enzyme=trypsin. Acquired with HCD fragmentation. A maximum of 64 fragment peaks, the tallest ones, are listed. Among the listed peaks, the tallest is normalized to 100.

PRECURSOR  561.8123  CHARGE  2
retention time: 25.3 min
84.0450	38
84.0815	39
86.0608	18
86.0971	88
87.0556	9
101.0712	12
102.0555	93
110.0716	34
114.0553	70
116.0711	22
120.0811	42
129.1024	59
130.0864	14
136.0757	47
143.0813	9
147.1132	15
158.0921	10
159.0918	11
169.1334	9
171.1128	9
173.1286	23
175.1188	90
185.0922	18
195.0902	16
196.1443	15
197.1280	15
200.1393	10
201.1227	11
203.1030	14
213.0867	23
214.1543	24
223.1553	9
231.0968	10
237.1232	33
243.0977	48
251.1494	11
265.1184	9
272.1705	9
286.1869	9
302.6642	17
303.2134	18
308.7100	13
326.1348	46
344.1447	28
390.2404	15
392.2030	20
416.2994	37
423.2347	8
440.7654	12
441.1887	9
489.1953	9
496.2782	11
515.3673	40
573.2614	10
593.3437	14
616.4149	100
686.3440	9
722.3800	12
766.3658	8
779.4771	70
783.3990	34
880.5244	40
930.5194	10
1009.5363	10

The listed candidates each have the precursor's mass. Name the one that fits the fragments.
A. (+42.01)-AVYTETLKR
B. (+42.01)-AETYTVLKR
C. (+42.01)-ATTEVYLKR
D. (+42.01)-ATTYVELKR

B fits best. Matched b and y ion counts: 4 for A, 13 for B, 4 for C and 4 for D.

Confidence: 99%
Explained peaks: 175.1188 y1; 303.2134 y2; 416.2994 y3; 515.3673 y4; 616.4149 y5; 308.7100 y5++; 779.4771 y6; 390.2404 y6++; 880.5244 y7; 440.7654 y7++; 114.0553 b1; 243.0977 b2; 344.1447 b3; 158.0921 y1-NH3; 286.1869 y2-NH3; 496.2782 y8-H2O++; 326.1348 b3-H2O; 489.1953 b4-H2O; 86.0608 a1; 173.1286 int(TV-CO); 201.1227 int(TV); 203.1030 int(ET-CO); 213.0867 int(ET-H2O); 231.0968 int(ET); 237.1232 int(TY-CO); 265.1184 int(TY); 84.0450 imm(E-H2O); 84.0815 imm(K-NH3); 86.0971 imm(L/I); 102.0555 imm(E); 136.0757 imm(Y)